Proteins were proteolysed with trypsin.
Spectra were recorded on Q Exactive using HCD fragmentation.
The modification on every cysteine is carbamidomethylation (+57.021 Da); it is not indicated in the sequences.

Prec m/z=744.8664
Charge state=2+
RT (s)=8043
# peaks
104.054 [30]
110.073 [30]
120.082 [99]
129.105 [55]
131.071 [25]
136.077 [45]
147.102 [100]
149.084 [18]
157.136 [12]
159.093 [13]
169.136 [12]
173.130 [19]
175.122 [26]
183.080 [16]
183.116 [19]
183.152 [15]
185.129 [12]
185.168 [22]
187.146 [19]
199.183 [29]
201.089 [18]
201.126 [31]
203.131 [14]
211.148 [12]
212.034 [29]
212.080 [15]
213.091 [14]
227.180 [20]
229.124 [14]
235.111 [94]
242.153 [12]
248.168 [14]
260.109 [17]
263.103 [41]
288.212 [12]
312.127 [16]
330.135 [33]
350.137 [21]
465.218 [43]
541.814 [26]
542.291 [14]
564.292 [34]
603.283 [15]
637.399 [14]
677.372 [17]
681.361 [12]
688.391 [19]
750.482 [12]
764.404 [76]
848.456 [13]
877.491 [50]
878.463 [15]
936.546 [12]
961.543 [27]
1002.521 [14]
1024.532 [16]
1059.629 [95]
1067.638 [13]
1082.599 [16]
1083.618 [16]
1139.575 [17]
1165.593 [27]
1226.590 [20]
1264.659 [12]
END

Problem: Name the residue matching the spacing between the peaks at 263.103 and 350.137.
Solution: Spacing 87.034 -> serine (S), residue mass 87.032.

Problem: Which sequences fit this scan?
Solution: DFSDFLSIVGCTK (99%)

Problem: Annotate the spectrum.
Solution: 120.08 -> F immonium; 235.11 -> a2; 764.40 -> y7; 129.11 -> y1-H2O; 877.49 -> y8; 465.22 -> y4; 263.10 -> b2; 564.29 -> y5; 350.14 -> b3; 1226.59 -> y11; 677.37 -> y6; 1139.58 -> y10; 1024.53 -> y9

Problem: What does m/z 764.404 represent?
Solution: That peak, m/z 764.404, is y7: the last 7 residues (SIVGCTK), charge 1+.